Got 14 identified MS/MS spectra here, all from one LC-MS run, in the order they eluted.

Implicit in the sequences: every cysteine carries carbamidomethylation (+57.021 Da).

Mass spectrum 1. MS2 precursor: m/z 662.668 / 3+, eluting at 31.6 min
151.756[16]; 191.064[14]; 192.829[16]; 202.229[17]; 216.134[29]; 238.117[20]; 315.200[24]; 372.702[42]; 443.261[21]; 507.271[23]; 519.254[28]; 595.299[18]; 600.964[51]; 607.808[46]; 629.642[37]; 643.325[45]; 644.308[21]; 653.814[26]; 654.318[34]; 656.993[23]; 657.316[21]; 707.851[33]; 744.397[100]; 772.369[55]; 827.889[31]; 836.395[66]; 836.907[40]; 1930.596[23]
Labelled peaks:
- y(5), 519.25
- y(7) +PK, 744.40
- y(7)²⁺, 372.70
- y(10)²⁺ +PTA, 507.27
- y(13)²⁺ +SGG, 607.81
- y(14)²⁺ +A, 643.33
- y(15)²⁺ +E, 707.85
- y(17)²⁺ +QE, 836.40
- y(19)³⁺ +SK, 629.64
- b(3) +VSK, 315.20
- b(4) +Q, 443.26
- b(7) +EEA, 772.37
- y(17)-NH3²⁺, 827.89
- p-NH3³⁺, 656.99
- internal-SK, 216.13
Assignment: VSKQEEASGGPTAPKAESGR [very likely, 90%]
Intensity explained: 65%
Source protein: Vasodilator-stimulated phosphoprotein (VASP, P50552)

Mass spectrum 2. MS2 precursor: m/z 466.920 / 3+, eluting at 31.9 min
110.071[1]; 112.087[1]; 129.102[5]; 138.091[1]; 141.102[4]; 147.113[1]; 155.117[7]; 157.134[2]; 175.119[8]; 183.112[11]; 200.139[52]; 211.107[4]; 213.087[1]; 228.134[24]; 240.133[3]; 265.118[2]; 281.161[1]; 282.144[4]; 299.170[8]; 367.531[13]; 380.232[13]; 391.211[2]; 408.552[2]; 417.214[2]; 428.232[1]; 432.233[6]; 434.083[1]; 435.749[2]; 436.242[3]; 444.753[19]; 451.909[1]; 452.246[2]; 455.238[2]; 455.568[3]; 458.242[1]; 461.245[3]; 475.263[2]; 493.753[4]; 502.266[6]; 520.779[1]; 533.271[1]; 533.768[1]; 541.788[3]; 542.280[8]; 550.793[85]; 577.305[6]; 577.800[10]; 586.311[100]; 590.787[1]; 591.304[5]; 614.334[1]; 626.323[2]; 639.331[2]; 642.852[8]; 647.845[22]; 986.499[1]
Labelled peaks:
- y(1) +R, 175.12
- y(4) +SNV, 475.26
- y(6)²⁺ +KR, 380.23
- y(7)²⁺ +E, 444.75
- y(8)²⁺ +D, 502.27
- y(9)²⁺ +P, 550.79
- y(9)³⁺, 367.53
- y(10)²⁺ +A, 586.31
- y(10)³⁺, 391.21
- y(11)²⁺ +L, 642.85
- b(2) +NL, 228.13
- b(3) +A, 299.17
- y(5)-NH3, 614.33
- y(7)-H2O²⁺, 435.75
- y(7)-NH3²⁺, 436.24
- y(8)-NH3, 986.50
- y(8)-NH3²⁺, 493.75
- y(9)-H2O²⁺, 541.79
- y(9)-NH3²⁺, 542.28
- y(10)-H2O²⁺, 577.31
- y(10)-NH3²⁺, 577.80
- b(2)-NH3, 211.11
- b(3)-H2O, 281.16
- b(3)-NH3, 282.14
- a(2), 200.14
- p-NH3³⁺, 461.25
- internal-PD, 213.09
- internal-PDEKR, 626.32
- imm(R-NH3), 112.09
Assignment: NLAPDEKRSNVR [near certain, 99%]
Intensity explained: 81%

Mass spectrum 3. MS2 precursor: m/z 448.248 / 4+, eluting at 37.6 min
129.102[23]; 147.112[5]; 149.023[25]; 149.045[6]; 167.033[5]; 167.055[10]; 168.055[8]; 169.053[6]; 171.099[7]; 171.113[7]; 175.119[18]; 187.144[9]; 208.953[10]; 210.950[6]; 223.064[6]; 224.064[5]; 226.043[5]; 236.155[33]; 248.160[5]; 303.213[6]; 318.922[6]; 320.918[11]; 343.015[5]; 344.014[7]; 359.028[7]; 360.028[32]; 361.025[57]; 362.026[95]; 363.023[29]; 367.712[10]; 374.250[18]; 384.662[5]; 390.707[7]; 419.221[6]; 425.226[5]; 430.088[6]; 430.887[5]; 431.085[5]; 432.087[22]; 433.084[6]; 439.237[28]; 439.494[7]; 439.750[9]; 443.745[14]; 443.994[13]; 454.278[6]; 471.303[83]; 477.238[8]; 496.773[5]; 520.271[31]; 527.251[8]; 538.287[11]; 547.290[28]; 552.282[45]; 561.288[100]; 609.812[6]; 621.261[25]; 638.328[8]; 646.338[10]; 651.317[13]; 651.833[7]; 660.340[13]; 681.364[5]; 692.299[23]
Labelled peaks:
- y(1) +R, 175.12
- y(2) +K, 303.21
- y(3) +A, 374.25
- y(4) +P, 471.30
- y(4)²⁺, 236.16
- b(10)²⁺, 561.29
- b(11)²⁺ +P, 609.81
- b(12)²⁺ +T, 660.34
- y(4)-NH3, 454.28
- b(7)-H2O²⁺, 390.71
- b(10)-H2O²⁺, 552.28
- p-H2O⁴⁺, 443.75
- p-NH3⁴⁺, 443.99
Assignment: EAVREGRPPEPTPAKR [very likely, 90%]
Intensity explained: 34%
Source protein: Serine/arginine repetitive matrix protein 2 (SRRM2, Q9UQ35)

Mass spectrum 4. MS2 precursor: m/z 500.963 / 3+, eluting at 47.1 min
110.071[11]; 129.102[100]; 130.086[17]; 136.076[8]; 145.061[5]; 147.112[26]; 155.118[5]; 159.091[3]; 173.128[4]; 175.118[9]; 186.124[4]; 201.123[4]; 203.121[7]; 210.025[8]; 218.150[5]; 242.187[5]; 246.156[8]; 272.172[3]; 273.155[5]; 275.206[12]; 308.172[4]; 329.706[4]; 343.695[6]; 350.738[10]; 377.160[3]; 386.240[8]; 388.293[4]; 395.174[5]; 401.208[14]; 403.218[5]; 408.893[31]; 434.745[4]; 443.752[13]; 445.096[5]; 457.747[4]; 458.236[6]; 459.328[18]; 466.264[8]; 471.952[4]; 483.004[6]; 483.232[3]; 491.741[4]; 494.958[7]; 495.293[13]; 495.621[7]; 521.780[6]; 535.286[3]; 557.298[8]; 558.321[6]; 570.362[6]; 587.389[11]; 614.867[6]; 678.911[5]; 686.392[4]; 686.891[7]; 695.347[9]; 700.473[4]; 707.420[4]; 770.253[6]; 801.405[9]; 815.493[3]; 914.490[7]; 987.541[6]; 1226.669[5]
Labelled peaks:
- y(1) +K, 147.11
- y(2) +K, 275.21
- y(3) +I, 388.29
- y(4) +A, 459.33
- y(5) +Q, 587.39
- y(6) +L, 700.47
- y(6)²⁺, 350.74
- y(7) +D, 815.49
- y(9) +GD, 987.54
- y(10)²⁺ +K, 558.32
- y(11)²⁺ +L, 614.87
- y(12)²⁺ +K, 678.91
- y(13)²⁺ +G, 707.42
- y(13)³⁺, 471.95
- b(2) +SG, 145.06
- b(3) +K, 273.16
- b(4) +L, 386.24
- b(7) +KGD, 686.39
- b(7)²⁺, 343.70
- b(8) +D, 801.41
- b(8)²⁺, 401.21
- b(9) +L, 914.49
- b(9)²⁺, 457.75
- b(10)²⁺ +Q, 521.78
- b(11)²⁺ +A, 557.30
- b(12) +I, 1226.67
- y(1)-H2O, 129.10
- y(1)-NH3, 130.09
- y(5)-NH3, 570.36
- p-H2O³⁺, 494.96
- p-NH3³⁺, 495.29
- internal-GK, 186.12
- internal-KL, 242.19
Assignment: SGKLKGDDLQAIKK [near certain, 99%]
Intensity explained: 63%

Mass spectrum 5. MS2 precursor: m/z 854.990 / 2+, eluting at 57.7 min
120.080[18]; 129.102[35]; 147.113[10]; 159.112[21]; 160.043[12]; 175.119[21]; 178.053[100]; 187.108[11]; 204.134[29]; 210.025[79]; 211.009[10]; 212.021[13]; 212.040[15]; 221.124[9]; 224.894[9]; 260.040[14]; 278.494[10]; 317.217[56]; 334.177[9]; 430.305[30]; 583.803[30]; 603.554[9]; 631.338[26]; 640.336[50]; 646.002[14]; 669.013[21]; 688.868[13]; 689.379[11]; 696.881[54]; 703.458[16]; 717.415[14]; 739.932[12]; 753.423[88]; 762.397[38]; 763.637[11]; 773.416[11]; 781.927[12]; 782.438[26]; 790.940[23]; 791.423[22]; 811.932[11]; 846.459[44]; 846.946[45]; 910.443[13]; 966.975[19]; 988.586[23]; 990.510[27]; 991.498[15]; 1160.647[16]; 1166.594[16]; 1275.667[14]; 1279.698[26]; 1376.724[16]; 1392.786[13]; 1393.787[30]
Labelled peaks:
- y(1) +K, 147.11
- y(2) +G, 204.13
- y(3) +L, 317.22
- y(4) +I, 430.31
- b(7), 910.44
- b(9) +QK, 1166.59
- b(9)²⁺, 583.80
- b(10) +I, 1279.70
- b(10)²⁺, 640.34
- b(11) +I, 1392.79
- b(11)²⁺, 696.88
- b(12)²⁺ +L, 753.42
- b(13)²⁺ +G, 781.93
- y(1)-H2O, 129.10
- y(2)-NH3, 187.11
- b(10)-H2O²⁺, 631.34
- b(13)-NH3²⁺, 773.42
- p-NH3²⁺, 846.46
Assignment: (pyro)-QRQQKEEQKIILGK [very likely, 90%]
Intensity explained: 41%

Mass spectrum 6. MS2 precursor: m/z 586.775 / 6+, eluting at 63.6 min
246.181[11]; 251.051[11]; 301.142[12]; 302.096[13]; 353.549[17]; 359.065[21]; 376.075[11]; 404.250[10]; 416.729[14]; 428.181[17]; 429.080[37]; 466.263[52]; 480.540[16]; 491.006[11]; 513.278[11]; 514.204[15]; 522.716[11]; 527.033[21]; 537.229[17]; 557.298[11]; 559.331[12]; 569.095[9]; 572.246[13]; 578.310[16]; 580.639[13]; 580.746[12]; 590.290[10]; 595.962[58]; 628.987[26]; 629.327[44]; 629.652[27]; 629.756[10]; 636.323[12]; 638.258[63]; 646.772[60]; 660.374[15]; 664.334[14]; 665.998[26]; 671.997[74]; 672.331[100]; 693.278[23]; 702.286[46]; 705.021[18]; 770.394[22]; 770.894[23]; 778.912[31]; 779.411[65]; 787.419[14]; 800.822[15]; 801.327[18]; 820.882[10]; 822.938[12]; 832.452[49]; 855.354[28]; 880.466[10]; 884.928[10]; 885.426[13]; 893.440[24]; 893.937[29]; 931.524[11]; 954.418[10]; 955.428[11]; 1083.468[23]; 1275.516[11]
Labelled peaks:
- y(2) +VK, 246.18
- y(4) +SA, 404.25
- y(8), 832.45
- y(8)²⁺, 416.73
- y(9) +V, 931.52
- y(9)²⁺, 466.26
- y(16)²⁺, 893.44
- y(16)³⁺, 595.96
- y(17)³⁺ +V, 628.99
- y(18)³⁺ +E, 672.00
- y(19)³⁺ +V, 705.02
- b(9)²⁺, 537.23
- b(10)²⁺ +S, 580.75
- b(11) +D, 1275.52
- b(11)²⁺, 638.26
- b(12)²⁺ +Q, 702.29
- y(16)-NH3²⁺, 884.93
- b(12)-H2O²⁺, 693.28
- y(17)³⁺ M+1, 629.33
- y(18)³⁺ M+1, 672.33
- y(16)-NH3²⁺ M+1, 885.43
- y(16)²⁺ M+1, 893.94
Assignment: FTHAKEEDDSDQVEVPRDQENDVGDKQSAVK [very likely, 90%]
Intensity explained: 48%
Source protein: G patch domain-containing protein 1 (GPATCH1, Q9BRR8)

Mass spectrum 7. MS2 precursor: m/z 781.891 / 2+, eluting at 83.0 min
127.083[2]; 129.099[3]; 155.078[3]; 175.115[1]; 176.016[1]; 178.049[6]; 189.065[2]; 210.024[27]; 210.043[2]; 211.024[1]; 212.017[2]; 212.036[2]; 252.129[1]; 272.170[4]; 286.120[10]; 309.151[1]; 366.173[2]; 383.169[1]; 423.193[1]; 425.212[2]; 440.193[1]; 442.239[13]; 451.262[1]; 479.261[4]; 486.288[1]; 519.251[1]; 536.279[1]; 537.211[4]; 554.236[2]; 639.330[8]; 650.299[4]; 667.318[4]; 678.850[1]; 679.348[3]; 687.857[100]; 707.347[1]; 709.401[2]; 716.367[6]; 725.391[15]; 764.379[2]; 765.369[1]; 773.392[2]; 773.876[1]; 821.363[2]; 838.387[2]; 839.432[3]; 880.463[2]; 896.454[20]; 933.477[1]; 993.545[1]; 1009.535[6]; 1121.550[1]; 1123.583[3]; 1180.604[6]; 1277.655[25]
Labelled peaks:
- y(9), 1123.58
- y(10) +G, 1180.60
- y(11) +P, 1277.66
- y(11)²⁺, 639.33
- y(13)²⁺ +PG, 716.37
- b(3) +MPG, 286.12
- b(4) +P, 383.17
- b(5) +G, 440.19
Assignment: MPGPGCVFLSQEIK [very likely, 85%]; MGPPGCVFLSQEIK [long shot, 5%]
Intensity explained: 19%
Source protein: Hydroxyacyl-thioester dehydratase type 2 (Rpp14, J3QMX0)

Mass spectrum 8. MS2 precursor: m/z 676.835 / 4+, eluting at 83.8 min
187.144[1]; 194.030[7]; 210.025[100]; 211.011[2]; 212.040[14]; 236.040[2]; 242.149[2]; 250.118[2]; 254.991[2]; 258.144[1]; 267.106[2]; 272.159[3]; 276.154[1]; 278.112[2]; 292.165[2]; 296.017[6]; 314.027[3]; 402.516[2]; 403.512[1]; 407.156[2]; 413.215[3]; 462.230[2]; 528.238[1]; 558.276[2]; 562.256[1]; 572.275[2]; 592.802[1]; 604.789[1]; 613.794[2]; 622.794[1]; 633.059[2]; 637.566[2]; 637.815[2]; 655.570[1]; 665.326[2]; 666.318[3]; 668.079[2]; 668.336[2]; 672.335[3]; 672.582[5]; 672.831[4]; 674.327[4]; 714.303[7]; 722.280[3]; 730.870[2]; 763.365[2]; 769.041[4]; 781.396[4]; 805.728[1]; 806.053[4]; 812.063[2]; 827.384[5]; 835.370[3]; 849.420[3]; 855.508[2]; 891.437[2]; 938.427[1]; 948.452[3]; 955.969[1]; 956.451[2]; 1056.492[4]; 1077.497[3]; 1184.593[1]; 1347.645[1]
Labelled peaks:
- y(2) +EK, 276.15
- y(3) +H, 413.22
- y(4) +D, 528.24
- y(6) +GE, 714.30
- y(7) +L, 827.38
- y(9) +TQ, 1056.49
- y(10) +K, 1184.59
- y(10)²⁺, 592.80
- y(11) +Y, 1347.65
- y(11)²⁺, 674.33
- y(12)²⁺ +I, 730.87
- y(13)²⁺ +T, 781.40
- y(15)²⁺ +GY, 891.44
- y(16)²⁺ +E, 955.97
- y(19)³⁺ +HEK, 769.04
- y(21)³⁺ +LQ, 849.42
- b(3) +SAL, 272.16
- b(6) +QHE, 666.32
- b(8)²⁺ +KE, 462.23
- b(10)²⁺ +GY, 572.28
- b(11)²⁺ +T, 622.79
- y(2)-H2O, 258.14
- y(8)-NH3, 938.43
- y(11)-H2O²⁺, 665.33
- b(11)-H2O²⁺, 613.79
- p-H2O⁴⁺, 672.34
- p-NH3⁴⁺, 672.58
- p-NH3⁴⁺ M+1, 672.83
Assignment: SALQHEKEGYTIYKTQLGEDHEK [near certain, 99%]
Intensity explained: 29%

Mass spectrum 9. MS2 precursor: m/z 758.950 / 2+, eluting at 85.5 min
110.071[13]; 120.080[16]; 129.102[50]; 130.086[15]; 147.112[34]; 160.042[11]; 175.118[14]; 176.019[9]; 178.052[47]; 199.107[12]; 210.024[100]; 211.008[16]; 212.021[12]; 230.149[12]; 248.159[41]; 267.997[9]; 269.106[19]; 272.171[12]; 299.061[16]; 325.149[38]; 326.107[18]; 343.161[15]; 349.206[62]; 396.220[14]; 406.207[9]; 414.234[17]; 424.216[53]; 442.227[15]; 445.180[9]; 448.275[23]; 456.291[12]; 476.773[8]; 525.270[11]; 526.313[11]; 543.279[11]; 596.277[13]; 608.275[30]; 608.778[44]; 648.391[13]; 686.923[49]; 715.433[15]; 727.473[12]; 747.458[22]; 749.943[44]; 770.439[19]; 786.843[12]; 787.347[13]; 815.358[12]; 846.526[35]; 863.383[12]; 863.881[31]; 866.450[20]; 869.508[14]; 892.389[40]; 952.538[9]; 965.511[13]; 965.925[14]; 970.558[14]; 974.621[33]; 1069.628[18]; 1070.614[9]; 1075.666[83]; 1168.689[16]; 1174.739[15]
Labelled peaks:
- y(1) +K, 147.11
- y(2) +T, 248.16
- y(3) +T, 349.21
- y(4) +V, 448.28
- y(6) +TV, 648.39
- y(7) +V, 747.46
- y(8) +V, 846.53
- y(9) +K, 974.62
- y(10) +T, 1075.67
- y(11) +V, 1174.74
- y(13)²⁺ +PT, 686.92
- y(14)²⁺ +G, 715.43
- b(4), 343.16
- b(5) +V, 442.23
- b(6) +T, 543.28
- b(8) +KV, 770.44
- b(9) +V, 869.51
- b(10) +T, 970.56
- b(11) +V, 1069.63
- b(12) +V, 1168.69
- y(1)-H2O, 129.10
- y(1)-NH3, 130.09
- y(2)-H2O, 230.15
- b(4)-H2O, 325.15
- b(5)-H2O, 424.22
- b(6)-H2O, 525.27
- b(10)-H2O, 952.54
- b(10)-H2O²⁺, 476.77
- b(11)-H2O²⁺, 526.31
- a(5), 414.23
- p-H2O²⁺, 749.94
- internal-PT, 199.11
Assignment: SGPTVTKVVTVVTTK [near certain, 99%]
Intensity explained: 57%

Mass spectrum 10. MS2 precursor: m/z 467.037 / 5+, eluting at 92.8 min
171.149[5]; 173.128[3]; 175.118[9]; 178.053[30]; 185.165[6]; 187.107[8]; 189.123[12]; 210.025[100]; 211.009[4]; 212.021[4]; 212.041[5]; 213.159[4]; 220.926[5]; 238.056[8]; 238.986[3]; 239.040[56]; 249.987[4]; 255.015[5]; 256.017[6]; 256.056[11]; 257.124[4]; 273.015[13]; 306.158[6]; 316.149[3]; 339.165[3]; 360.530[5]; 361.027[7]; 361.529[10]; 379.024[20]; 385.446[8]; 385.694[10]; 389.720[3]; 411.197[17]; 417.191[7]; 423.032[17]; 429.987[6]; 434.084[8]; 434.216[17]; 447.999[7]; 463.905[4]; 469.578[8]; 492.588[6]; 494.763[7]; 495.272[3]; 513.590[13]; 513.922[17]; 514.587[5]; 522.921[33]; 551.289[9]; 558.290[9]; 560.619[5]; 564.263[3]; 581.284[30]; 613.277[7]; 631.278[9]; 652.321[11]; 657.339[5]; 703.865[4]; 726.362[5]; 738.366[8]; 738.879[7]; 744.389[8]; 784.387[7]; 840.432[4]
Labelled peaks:
- y(1) +R, 175.12
- y(2) +M, 306.16
- y(3) +Q, 434.22
- y(4) +F, 581.28
- y(5) +A, 652.32
- b(6)²⁺, 389.72
- b(12)²⁺, 703.87
- b(12)³⁺, 469.58
- b(13)³⁺ +C, 522.92
- b(14)³⁺ +L, 560.62
- y(3)-NH3, 417.19
- y(4)-NH3, 564.26
Assignment: HREINKQATRGDCLAFQMR [very likely, 90%]
Intensity explained: 20%
Source protein: ADP-ribosylation factor-like protein 6-interacting protein 4 (ARL6IP4, Q66PJ3)

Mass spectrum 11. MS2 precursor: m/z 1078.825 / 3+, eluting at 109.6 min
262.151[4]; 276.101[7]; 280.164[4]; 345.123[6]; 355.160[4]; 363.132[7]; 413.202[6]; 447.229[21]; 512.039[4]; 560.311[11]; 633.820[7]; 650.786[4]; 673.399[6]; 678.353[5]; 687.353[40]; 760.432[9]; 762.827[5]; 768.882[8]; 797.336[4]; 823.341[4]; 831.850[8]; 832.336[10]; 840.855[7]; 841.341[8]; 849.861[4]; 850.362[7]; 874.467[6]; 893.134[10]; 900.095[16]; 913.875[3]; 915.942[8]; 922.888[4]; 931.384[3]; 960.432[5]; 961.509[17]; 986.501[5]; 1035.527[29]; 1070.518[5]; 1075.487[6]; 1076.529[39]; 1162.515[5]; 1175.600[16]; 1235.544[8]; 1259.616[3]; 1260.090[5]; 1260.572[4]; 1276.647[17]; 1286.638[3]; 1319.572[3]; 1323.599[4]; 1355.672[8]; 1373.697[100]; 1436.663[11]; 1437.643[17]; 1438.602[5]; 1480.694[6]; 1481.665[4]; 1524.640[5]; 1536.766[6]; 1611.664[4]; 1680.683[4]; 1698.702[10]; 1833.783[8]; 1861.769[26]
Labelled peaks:
- y(2) +SR, 262.15
- y(4) +GQ, 447.23
- y(5) +L, 560.31
- y(6) +L, 673.40
- y(7) +S, 760.43
- y(8) +N, 874.47
- y(9) +S, 961.51
- y(10) +D, 1076.53
- y(11) +V, 1175.60
- y(12) +T, 1276.65
- y(13) +P, 1373.70
- y(13)²⁺, 687.35
- y(14) +Y, 1536.77
- y(14)²⁺, 768.88
- y(24)²⁺, 1323.60
- y(26)²⁺ +PE, 1436.66
- b(3) +SGM, 276.10
- b(4) +S, 363.13
- b(9), 960.43
- b(11) +FQ, 1235.54
- b(14) +SDS, 1524.64
- b(14)²⁺, 762.83
- b(15) +S, 1611.66
- b(16) +S, 1698.70
- b(16)²⁺, 849.86
- b(17) +Y, 1861.77
- b(17)²⁺, 931.38
- y(13)-H2O, 1355.67
- y(13)-H2O²⁺, 678.35
- b(4)-H2O, 345.12
- b(15)-H2O²⁺, 797.34
- b(16)-H2O, 1680.68
- b(16)-H2O²⁺, 840.86
- b(16)-NH3²⁺, 841.34
- b(17)-NH3²⁺, 922.89
- internal-PEQ, 355.16
- internal-PTVD, 413.20
- b(16)²⁺ M+1, 850.36
Assignment: SGMSPEQSRFQSDSSSYPTVDSNSLLGQSR [near certain, 99%]
Intensity explained: 71%
Source protein: Serine/arginine repetitive matrix protein 2 (SRRM2, Q9UQ35)

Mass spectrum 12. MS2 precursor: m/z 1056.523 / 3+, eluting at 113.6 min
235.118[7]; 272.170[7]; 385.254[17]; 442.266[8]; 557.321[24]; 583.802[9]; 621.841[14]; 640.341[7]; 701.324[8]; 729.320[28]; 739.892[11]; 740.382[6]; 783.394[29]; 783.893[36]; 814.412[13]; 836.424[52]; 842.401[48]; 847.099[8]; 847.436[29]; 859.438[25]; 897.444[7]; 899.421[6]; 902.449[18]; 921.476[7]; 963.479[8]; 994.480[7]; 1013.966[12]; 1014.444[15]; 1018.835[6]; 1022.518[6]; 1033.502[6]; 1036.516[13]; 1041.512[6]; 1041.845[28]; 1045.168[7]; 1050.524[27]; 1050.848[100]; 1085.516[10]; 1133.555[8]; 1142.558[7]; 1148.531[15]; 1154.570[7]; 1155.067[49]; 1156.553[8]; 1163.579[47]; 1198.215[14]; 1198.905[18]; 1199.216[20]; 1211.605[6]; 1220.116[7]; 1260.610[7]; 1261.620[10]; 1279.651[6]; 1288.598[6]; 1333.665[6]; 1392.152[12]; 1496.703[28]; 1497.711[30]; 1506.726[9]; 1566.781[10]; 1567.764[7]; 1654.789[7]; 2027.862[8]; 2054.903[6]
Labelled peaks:
- y(2) +PR, 272.17
- y(3) +L, 385.25
- y(9)²⁺, 557.32
- y(10)²⁺ +E, 621.84
- y(13)²⁺ +WNE, 836.42
- y(16)²⁺ +TRD, 1022.52
- y(19)²⁺ +PGQ, 1163.58
- y(20)²⁺ +I, 1220.12
- b(6), 729.32
- b(7) +I, 842.40
- b(13), 1496.70
- b(17), 2054.90
- b(19)²⁺ +LQ, 1148.53
- b(23)²⁺, 1392.15
- y(15)-NH3²⁺, 963.48
- y(19)-H2O²⁺, 1154.57
- y(19)-NH3²⁺, 1155.07
- y(20)-NH3²⁺, 1211.61
- y(21)-H2O²⁺, 1279.65
- a(6), 701.32
- p-H2O³⁺, 1050.52
- p-NH3³⁺, 1050.85
- b(13) M+1, 1497.71
Assignment: LGYEEHIPGQTRDWNEELQTTRELPR [very likely, 90%]
Intensity explained: 53%

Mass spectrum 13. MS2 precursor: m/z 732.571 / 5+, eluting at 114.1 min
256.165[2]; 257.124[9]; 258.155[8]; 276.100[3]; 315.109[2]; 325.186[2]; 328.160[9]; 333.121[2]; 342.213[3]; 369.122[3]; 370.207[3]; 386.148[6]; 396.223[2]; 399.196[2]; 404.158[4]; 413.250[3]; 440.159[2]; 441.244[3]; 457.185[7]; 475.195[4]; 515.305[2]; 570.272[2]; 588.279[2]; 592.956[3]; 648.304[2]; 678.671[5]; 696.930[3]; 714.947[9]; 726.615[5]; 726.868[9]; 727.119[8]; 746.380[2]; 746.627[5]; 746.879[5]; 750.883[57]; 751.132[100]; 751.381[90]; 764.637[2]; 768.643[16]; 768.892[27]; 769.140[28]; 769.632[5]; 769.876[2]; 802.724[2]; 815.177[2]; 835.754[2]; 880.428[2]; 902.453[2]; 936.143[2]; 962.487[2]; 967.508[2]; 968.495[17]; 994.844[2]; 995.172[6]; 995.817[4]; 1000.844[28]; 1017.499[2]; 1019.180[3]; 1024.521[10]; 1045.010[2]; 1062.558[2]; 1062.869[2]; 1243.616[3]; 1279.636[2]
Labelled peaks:
- y(4), 515.31
- y(4)²⁺, 258.16
- y(10)²⁺, 648.30
- y(14)³⁺, 592.96
- y(16)²⁺ +KE, 1017.50
- y(16)³⁺, 678.67
- y(19)³⁺ +EKD, 802.72
- y(20)³⁺ +V, 835.75
- y(22)³⁺ +SL, 902.45
- y(23)³⁺ +T, 936.14
- y(24)³⁺ +P, 968.50
- y(25)³⁺ +P, 1000.84
- y(26)³⁺ +A, 1024.52
- b(3) +SMG, 276.10
- b(4) +G, 333.12
- b(5) +A, 404.16
- b(6) +A, 475.20
- b(7) +I, 588.28
- y(14)-NH3²⁺, 880.43
- b(4)-H2O, 315.11
- b(5)-H2O, 386.15
- b(6)-H2O, 457.19
- b(7)-H2O, 570.27
- internal-AAI, 256.17
- internal-GGAA, 257.12
Assignment: SMGGAAIAPPTSLVEKDKELPRDFPYEEDSRPR [very likely, 90%]
Intensity explained: 23%

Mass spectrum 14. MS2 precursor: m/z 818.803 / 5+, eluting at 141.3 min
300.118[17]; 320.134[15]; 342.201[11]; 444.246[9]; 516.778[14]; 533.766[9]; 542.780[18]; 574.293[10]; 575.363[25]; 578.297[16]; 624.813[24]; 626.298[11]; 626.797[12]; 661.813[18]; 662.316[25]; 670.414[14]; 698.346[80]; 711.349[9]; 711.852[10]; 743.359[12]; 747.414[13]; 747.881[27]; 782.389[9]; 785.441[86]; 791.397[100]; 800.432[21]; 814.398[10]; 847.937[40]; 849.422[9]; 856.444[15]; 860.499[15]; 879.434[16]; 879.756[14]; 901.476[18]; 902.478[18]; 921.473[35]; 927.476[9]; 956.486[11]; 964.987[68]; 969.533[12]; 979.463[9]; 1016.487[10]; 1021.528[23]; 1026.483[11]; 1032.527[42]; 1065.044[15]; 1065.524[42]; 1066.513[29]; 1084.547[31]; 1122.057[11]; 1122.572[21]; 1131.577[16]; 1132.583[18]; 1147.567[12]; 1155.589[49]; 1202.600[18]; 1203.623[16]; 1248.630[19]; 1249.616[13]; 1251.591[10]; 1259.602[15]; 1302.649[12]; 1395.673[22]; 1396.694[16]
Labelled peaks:
- y(5), 575.36
- y(7) +GD, 747.41
- y(8) +L, 860.50
- y(10) +GD, 1032.53
- y(10)²⁺, 516.78
- y(11) +D, 1147.57
- y(11)²⁺, 574.29
- y(12) +T, 1248.63
- y(12)²⁺, 624.81
- y(13) +F, 1395.67
- y(13)²⁺, 698.35
- y(14)²⁺ +V, 747.88
- y(15)²⁺ +S, 791.40
- y(16)²⁺ +L, 847.94
- y(17)²⁺ +F, 921.47
- y(18)²⁺ +S, 964.99
- y(19)²⁺ +L, 1021.53
- y(20)²⁺ +S, 1065.04
- y(21)²⁺ +N, 1122.06
- y(23)²⁺ +DC, 1259.60
- b(3) +DLL, 342.20
- b(6) +KSL, 670.41
- b(7) +D, 785.44
- b(9) +PS, 969.53
- b(10) +D, 1084.55
- b(10)²⁺, 542.78
- b(11) +A, 1155.59
- b(11)²⁺, 578.30
- b(12) +F, 1302.65
- y(15)-H2O²⁺, 782.39
- y(18)-NH3²⁺, 956.49
- b(10)-H2O²⁺, 533.77
- internal-DPS, 300.12
- internal-KSLD, 444.25
Assignment: DLLKSLDPSDAFNGVDCNSLSFLSVFTDGDLGDSGKRK [near certain, 99%]
Intensity explained: 66%

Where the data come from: Species in the dataset: Homo sapiens and Mus musculus. Protease for the digest: trypsin. Data were collected on Q Exactive.